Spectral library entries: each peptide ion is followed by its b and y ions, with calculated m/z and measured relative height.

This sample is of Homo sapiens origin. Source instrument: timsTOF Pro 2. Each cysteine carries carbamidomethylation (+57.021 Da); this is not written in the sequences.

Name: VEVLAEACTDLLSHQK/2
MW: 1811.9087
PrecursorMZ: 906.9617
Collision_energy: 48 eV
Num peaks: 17
229.118 60 b(2)
275.171 66 y(2)
328.187 61 b(3)
412.230 100 y(3)
441.271 39 b(4)
499.262 83 y(4)
512.308 65 b(5)
612.346 57 y(5)
712.388 51 b(7)
725.430 44 y(6)
840.457 38 y(7)
941.505 60 y(8)
1101.536 47 y(9)
1172.573 56 y(10)
1301.615 80 y(11)
1372.653 8 y(12)
1485.737 6 y(13)

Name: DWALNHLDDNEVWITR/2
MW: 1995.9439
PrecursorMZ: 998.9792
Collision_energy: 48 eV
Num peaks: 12
373.151 86 b(3)
486.235 38 b(4)
575.330 38 y(4)
600.278 38 b(5)
674.398 39 y(5)
850.421 35 b(7)
917.484 84 y(7)
965.448 56 b(8)
1032.511 41 y(8)
1080.474 100 b(9)
1147.538 53 y(9)
1511.724 30 y(12)

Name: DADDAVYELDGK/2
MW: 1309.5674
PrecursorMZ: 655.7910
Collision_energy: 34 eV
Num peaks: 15
204.134 18 y(2)
302.098 27 b(3)
319.161 15 y(3)
417.125 54 b(4)
432.245 59 y(4)
488.162 51 b(5)
561.288 31 y(5)
587.231 21 b(6)
724.351 76 y(6)
823.420 100 y(7)
879.337 19 b(8)
894.457 45 y(8)
1009.484 13 y(9)
1124.511 24 y(10)
1195.548 7 y(11)

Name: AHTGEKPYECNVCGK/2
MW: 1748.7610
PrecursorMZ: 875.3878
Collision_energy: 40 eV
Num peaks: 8
310.151 100 b(3)
364.165 35 y(3)
463.233 50 y(4)
496.215 58 b(5)
577.276 47 y(5)
624.310 54 b(6)
1126.466 26 y(9)
1541.672 26 y(13)

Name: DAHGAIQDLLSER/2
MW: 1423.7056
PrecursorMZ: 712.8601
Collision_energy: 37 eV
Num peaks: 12
324.130 58 b(3)
391.194 100 y(3)
452.189 54 b(5)
617.362 65 y(5)
693.331 49 b(7)
732.389 61 y(6)
808.358 50 b(8)
860.447 63 y(7)
921.442 47 b(9)
973.531 71 y(8)
1044.568 61 y(9)
1101.590 65 y(10)

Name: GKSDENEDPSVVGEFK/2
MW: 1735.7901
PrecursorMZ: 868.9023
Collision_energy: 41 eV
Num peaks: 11
388.183 35 b(4)
423.224 50 y(3)
480.245 100 y(4)
517.225 35 b(5)
579.314 45 y(5)
631.268 74 b(6)
760.311 34 b(7)
862.467 59 y(8)
875.338 51 b(8)
1106.536 51 y(10)
1349.622 38 y(12)

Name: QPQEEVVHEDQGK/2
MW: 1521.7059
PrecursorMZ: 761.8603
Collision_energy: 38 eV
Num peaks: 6
332.193 100 y(3)
447.220 75 y(4)
576.262 72 y(5)
711.331 79 b(6)
713.321 57 y(6)
812.390 50 y(7)